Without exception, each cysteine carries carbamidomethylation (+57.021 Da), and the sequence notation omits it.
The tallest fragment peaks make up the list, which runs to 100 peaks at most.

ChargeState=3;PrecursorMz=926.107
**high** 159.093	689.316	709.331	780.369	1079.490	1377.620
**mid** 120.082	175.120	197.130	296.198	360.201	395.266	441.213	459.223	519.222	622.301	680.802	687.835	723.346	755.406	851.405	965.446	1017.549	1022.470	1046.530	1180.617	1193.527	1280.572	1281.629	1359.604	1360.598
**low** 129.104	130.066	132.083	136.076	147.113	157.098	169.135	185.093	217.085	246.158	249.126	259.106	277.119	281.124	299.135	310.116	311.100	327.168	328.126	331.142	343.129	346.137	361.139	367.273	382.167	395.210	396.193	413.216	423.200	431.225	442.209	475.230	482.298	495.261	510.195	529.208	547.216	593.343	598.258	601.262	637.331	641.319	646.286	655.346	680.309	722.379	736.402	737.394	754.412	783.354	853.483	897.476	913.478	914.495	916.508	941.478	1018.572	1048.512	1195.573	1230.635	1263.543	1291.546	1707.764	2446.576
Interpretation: SGGGSLPVVVSESGWPSNGGNAASFDNAR
How sure: confident
Modifications: none
Chemical formula: C117H178N36O43
Calculated monoisotopic mass: 2775.2848 Da
Matched intensity: 73%
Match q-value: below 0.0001
Precursor neutral mass: 2775.299 Da
Order not shown by the fragments: S1-G4, P7-V8, S11-E12, S13-W15
What each peak is:
| m/z | ion |
|---|---|
| 1377.620 | y14 |
| 689.316 | y14²⁺ |
| 780.369 | y7 |
| 709.331 | y6 |
| 159.093 | Imm-W |
| 1079.490 | y11 |
| 360.201 | y3 |
| 296.198 | int. PVV |
| 441.213 | b6-H2O |
| 851.405 | y8 |
| 1360.598 | y14-NH3 |
| 1280.572 | y13 |
| 622.301 | y5 |
| 680.802 | y14-NH3²⁺ |
| 197.130 | int. PV |
| 1193.527 | y12 |
| 459.223 | b6 |
| 395.266 | int. PVVV |
| 1022.470 | y10 |
| 175.120 | y1 |
| 120.082 | Imm-F |
| 965.446 | y9 |
| 1359.604 | y14-H2O |
| 754.412 | b9 |
| 680.309 | y14-H2O²⁺ |
| 475.230 | y4 |
| 431.225 | a6 |
| 169.135 | int. PV-CO |
| 246.158 | y2 |
| 346.137 | b5 |
| 328.126 | b5-H2O |
| 736.402 | b9-H2O |
| 1263.543 | y13-NH3 |
| 655.346 | b8 |
| 185.093 | int. PS |
| 259.106 | b4 |
| 637.331 | b8-H2O |
| 853.483 | b10 |
| 281.124 | int. PSN-H2O |
| 157.098 | int. PS-CO |
| 1707.764 | y17 |
| 331.142 | int. SGW |
| 361.139 | int. SESG |
| 482.298 | int. PVVVS |
| 299.135 | int. PSN |
| 217.085 | int. SE |

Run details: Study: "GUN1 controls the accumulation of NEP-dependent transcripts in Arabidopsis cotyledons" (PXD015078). Sample from Arabidopsis thaliana. Recorded for this sample: strain: Col-0; genotype: wild type; material: seedlings (cotyledons); treatment: lincomycin; time: 6 days after sowing; extract: soluble protein fraction. Digestion protease: trypsin. Analysis was carried out on Q Exactive.